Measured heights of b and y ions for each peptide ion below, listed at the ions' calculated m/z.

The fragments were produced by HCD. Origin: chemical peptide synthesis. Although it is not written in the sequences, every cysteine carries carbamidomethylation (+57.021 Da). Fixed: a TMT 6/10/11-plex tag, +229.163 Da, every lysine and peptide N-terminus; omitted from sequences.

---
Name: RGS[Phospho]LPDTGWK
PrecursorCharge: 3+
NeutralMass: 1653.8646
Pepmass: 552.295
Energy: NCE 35
mz: [193.64,222.15,281.68,305.65,360.72,362.19,376.28,386.27,443.29,466.76,468.23,523.30,547.27,562.36,619.38,640.31,720.42,723.38,835.45,932.50,1045.59]
intensity: [5,15,5,47,2,2,100,6,5,19,40,3,3,45,65,2,77,2,17,61,7]
assignment: ["b1^2","b2^2","y2^2","b3^2","y4^2","b4^2","y1","b1","b2","y6^2","b6^2","y7^2","b8^2","y2","y3","b9^2","y4","b4","y5","y6","y7"]

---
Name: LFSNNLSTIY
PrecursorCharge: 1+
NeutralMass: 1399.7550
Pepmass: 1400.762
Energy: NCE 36
mz: [295.17,343.25,490.32,577.35,691.40,805.44,918.52,1005.56,1106.60,1219.69]
intensity: [1,92,65,39,58,100,32,26,8,1]
assignment: ["y2","b1","b2","b3","b4","b5","b6","b7","b8","b9"]

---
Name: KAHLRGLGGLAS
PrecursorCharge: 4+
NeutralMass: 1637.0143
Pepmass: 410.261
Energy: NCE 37
mz: [106.05,177.09,294.22,329.74,355.57,374.58,398.27,412.28,431.28,450.29,454.81,487.99,511.66,532.86,561.37,587.43,617.91,646.42,658.47,674.93,731.47,795.52]
intensity: [59,13,6,4,4,3,15,3,20,100,7,15,1,5,2,3,2,13,1,88,5,2]
assignment: ["y1","y2","b1^2","b2^2","b5^3","b6^3","b3^2","b7^3","b8^3","b9^3","b4^2","b10^3","b11^3","b5^2","b6^2","b1","b7^2","b8^2","b2","b9^2","b10^2","b3"]

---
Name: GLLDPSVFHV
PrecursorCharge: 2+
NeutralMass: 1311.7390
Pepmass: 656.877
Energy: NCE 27
mz: [255.15,400.28,402.21,513.36,598.34,628.39,685.37,812.47,911.54,1058.61]
intensity: [50,2,21,2,58,100,63,5,29,46]
assignment: ["y2","b2","y3","b3","b9^2","b4","y6","b6","b7","b8"]

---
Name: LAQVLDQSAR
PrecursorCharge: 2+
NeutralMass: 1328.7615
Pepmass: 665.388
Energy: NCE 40
mz: [175.12,246.16,333.19,343.25,414.29,461.25,542.35,576.27,641.42,689.36,754.50,788.43,869.53,916.48,987.52,997.59,1084.62]
intensity: [64,9,8,42,31,100,56,7,36,7,11,7,22,5,15,3,1]
assignment: ["y1","y2","y3","b1","b2","y4","b3","y5","b4","y6","b5","y7","b6","y8","y9","b7","b8"]

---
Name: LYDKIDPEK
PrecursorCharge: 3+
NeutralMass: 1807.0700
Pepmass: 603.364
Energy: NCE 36
mz: [343.25,376.28,489.80,505.32,506.32,546.35,594.37,602.37,603.86,621.34,651.89,652.39,716.91,717.40,733.42,830.48,1206.71]
intensity: [8,14,7,2,3,4,11,74,100,16,2,1,1,5,5,2,4]
assignment: ["b1","y1","b4^2","y2","b2","b5^2","y6^2","y3","b6^2","b3","y7^2","b7^2","b8^2","y4","y8^2","y5","b6"]

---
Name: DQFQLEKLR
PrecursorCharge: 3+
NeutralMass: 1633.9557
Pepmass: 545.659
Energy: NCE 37
mz: [175.12,288.20,323.23,345.20,387.76,444.30,473.26,508.33,581.86,620.32,645.46,645.89,674.39,730.93,748.38,774.50,861.47,887.59,990.51,1015.65,1162.71]
intensity: [84,10,36,57,4,8,100,8,14,57,7,67,64,54,56,9,16,15,27,9,6]
assignment: ["y1","y2","y3^2","b1","y4^2","y5^2","b2","y6^2","y7^2","b3","y3","y8^2","b7^2","b8^2","b4","y4","b5","y5","b6","y6","y7"]

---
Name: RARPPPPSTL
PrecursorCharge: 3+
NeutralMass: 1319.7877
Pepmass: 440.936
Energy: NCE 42
mz: [132.10,193.64,233.15,307.21,355.73,386.27,404.26,452.79,457.31,501.31,544.83,613.41]
intensity: [100,12,41,12,12,18,29,65,6,29,24,18]
assignment: ["y1","b1^2","y2","b3^2","b4^2","b1","b5^2","b6^2","b2","b7^2","b8^2","b3"]

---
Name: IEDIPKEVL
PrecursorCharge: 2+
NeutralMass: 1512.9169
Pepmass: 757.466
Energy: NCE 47
mz: [231.17,343.25,472.30,577.86,587.32,642.38,700.41,717.47,797.46,814.52,927.61]
intensity: [5,18,15,2,100,2,10,3,1,17,2]
assignment: ["y2","b1","b2","b6^2","b3","b7^2","b4","y4","b5","y5","y6"]

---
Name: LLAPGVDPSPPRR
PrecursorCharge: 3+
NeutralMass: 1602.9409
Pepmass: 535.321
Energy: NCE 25
mz: [175.12,263.17,343.25,355.21,456.34,525.33,527.38,631.35,681.45,709.41,715.42,780.52,895.55]
intensity: [2,4,1,100,2,2,6,1,2,2,2,2,44]
assignment: ["y1","y4^2","b1","y6^2","b2","y4","b3","y12^2","b5","y6","b12^2","b6","b7"]

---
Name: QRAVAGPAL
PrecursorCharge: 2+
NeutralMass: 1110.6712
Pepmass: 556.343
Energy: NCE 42
mz: [132.10,203.14,300.19,342.72,357.21,358.23,378.24,406.75,428.25,455.28,490.80,514.33,527.32,585.37,598.36,684.44,754.46,755.47,812.49,909.55,980.58]
intensity: [15,11,42,26,17,17,24,93,4,100,36,12,2,11,2,14,8,20,74,3,5]
assignment: ["y1","y2","y3","b4^2","y4","b1","b5^2","b6^2","y5","b7^2","b8^2","b2","y6","b3","y7","b4","y8","b5","b6","b7","b8"]